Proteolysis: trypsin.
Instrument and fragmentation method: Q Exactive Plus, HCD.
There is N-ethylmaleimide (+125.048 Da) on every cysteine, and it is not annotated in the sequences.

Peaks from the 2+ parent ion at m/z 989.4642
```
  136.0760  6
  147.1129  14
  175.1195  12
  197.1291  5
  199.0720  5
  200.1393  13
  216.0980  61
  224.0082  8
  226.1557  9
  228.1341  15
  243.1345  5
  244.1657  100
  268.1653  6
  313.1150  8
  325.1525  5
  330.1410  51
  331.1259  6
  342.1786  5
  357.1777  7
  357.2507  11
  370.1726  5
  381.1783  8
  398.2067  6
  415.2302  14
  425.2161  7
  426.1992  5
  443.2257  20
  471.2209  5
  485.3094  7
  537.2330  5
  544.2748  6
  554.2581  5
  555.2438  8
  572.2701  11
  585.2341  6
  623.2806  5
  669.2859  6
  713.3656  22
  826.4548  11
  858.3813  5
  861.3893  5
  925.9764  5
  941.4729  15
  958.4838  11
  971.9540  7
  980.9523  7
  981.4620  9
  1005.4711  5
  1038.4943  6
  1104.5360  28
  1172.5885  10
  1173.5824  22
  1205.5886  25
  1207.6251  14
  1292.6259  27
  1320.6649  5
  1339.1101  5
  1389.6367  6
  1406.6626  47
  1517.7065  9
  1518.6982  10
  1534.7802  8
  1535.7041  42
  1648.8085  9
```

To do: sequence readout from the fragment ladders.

The uncharged mass of the precursor at m/z 989.4642 (2+) is 1976.914 Da.

Start at 19.018 (water plus a proton) and follow the y series from the C-terminus:
y1 147.1129: +128.0951 = K
y2 244.1657: +97.0528 = P
y3 357.2507: +113.0850 = L/I
y4 485.3094: +128.0587 = Q
y5 713.3656: +228.0562 = C(+125.05)
y6 826.4548: +113.0892 = L/I
y7 941.4729: +115.0181 = D
y8 1104.5360: +163.0631 = Y
y9 1205.5886: +101.0526 = T
y10 1292.6259: +87.0373 = S
y11 1406.6626: +114.0367 = N
y12 1535.7041: +129.0415 = E
Remainder from the last y ion to MH+: 442.22 = a gap of unknown composition

Stepping through the b ions from the N-terminus, beginning from a proton (1.007):
b2 216.0980: +215.0907 = perhaps N + T, or Q + S (order unknown)
b3 330.1410: +114.0430 = N
b4 443.2257: +113.0847 = L/I
b5 572.2701: +129.0444 = E

These singly charged ions give only part of the sequence: <215.0907>NLENSTYDLCQLPK. Each L may be isoleucine.

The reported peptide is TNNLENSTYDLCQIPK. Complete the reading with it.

215.0907 = TN (calculated 215.091)
The peptide's calculated mass is 1976.915 Da.

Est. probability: 99%
Fragment assignments: 136.0760: immonium Y, 147.1129: y1, 199.0720: b2-NH3, 200.1393: NL-CO internal, 216.0980: b2, 226.1557: y2-H2O, 228.1341: NL internal, 243.1345: LE internal, 244.1657: y2, 313.1150: b3-NH3, 330.1410: b3, 331.1259: ENS internal, 342.1786: NNL internal, 357.1777: NLE internal, 357.2507: y3, 415.2302: a4, 425.2161: b4-H2O, 426.1992: b4-NH3, 443.2257: b4, 471.2209: NNLE internal, 485.3094: y4, 544.2748: a5, 554.2581: b5-H2O, 555.2438: b5-NH3, 572.2701: b5, 585.2341: DLCQ internal, 669.2859: b6-NH3, 713.3656: y5, 826.4548: y6, 941.4729: y7, 980.9523: prec-NH3++, 981.4620: prec-NH3++ iso1, 1104.5360: y8, 1205.5886: y9, 1292.6259: y10, 1389.6367: y11-NH3, 1406.6626: y11, 1517.7065: y12-H2O, 1518.6982: y12-H2O iso1, 1535.7041: y12